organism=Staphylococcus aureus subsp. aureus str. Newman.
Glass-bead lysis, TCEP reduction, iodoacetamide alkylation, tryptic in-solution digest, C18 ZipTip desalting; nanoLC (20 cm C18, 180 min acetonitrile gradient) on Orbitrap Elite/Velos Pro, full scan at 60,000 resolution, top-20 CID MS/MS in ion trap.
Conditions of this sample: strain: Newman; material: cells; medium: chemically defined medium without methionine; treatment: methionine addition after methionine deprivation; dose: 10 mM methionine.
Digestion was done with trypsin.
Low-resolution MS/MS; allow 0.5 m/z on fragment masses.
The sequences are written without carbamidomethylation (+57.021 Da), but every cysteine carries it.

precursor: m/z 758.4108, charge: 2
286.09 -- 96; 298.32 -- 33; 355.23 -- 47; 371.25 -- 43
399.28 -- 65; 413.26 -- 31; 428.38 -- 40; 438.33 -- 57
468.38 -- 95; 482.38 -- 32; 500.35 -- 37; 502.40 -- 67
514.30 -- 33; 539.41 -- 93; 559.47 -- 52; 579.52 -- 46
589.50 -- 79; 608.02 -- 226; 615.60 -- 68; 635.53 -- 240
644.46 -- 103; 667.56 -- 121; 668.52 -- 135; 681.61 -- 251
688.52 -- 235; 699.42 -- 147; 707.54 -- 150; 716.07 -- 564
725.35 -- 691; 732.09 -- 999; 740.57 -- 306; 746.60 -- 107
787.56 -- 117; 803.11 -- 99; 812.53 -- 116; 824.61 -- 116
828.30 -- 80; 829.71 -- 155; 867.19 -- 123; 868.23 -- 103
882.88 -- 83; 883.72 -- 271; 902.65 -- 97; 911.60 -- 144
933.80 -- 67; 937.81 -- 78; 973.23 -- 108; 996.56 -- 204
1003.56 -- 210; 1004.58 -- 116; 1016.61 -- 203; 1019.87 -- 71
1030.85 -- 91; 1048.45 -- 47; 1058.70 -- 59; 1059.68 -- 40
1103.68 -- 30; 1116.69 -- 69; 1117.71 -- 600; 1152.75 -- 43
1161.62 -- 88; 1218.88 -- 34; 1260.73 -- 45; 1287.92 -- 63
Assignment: DLGITNDVGYIVTK(+8.01)
Confidence in the match: very high, 99%
Alternative assignments: n/a
PTMs: a heavy SILAC label on K14; Formula: C61[13C]6H110N14[15N]2O23; Precursor mass error: -0.1 ppm; Backbone bonds with an ion: 10 of 13; Protein: Thioredoxin reductase (trxB, P66010); Location: 249-262; Order not shown by the fragments: D1-L2, G9-Y10, T13-K14
Ions assigned:
286.09 -- 96 b3; 298.32 -- 33 unknown; 355.23 -- 47 y3; 371.25 -- 43 a4
399.28 -- 65 b4; 413.26 -- 31 unknown; 428.38 -- 40 unknown; 438.33 -- 57 unknown
468.38 -- 95 y4; 482.38 -- 32 b5-H2O; 500.35 -- 37 b5; 502.40 -- 67 unknown
514.30 -- 33 unknown; 539.41 -- 93 unknown; 559.47 -- 52 y10 2+; 579.52 -- 46 unknown
589.50 -- 79 unknown; 608.02 -- 226 unknown; 615.60 -- 68 unknown; 635.53 -- 240 y12-H2O 2+
644.46 -- 103 y12 2+; 667.56 -- 121 unknown; 668.52 -- 135 unknown; 681.61 -- 251 unknown
688.52 -- 235 y6; 699.42 -- 147 unknown; 707.54 -- 150 unknown; 716.07 -- 564 unknown
725.35 -- 691 unknown; 732.09 -- 999 unknown; 740.57 -- 306 unknown; 746.60 -- 107 unknown
787.56 -- 117 y7; 803.11 -- 99 unknown; 812.53 -- 116 unknown; 824.61 -- 116 unknown
828.30 -- 80 b8; 829.71 -- 155 unknown; 867.19 -- 123 unknown; 868.23 -- 103 unknown
882.88 -- 83 unknown; 883.72 -- 271 unknown; 902.65 -- 97 y8; 911.60 -- 144 unknown
933.80 -- 67 unknown; 937.81 -- 78 unknown; 973.23 -- 108 unknown; 996.56 -- 204 unknown
1003.56 -- 210 unknown; 1004.58 -- 116 unknown; 1016.61 -- 203 y9; 1019.87 -- 71 unknown
1030.85 -- 91 unknown; 1048.45 -- 47 b10; 1058.70 -- 59 unknown; 1059.68 -- 40 unknown
1103.68 -- 30 unknown; 1116.69 -- 69 unknown; 1117.71 -- 600 y10; 1152.75 -- 43 unknown
1161.62 -- 88 b11; 1218.88 -- 34 unknown; 1260.73 -- 45 b12; 1287.92 -- 63 y12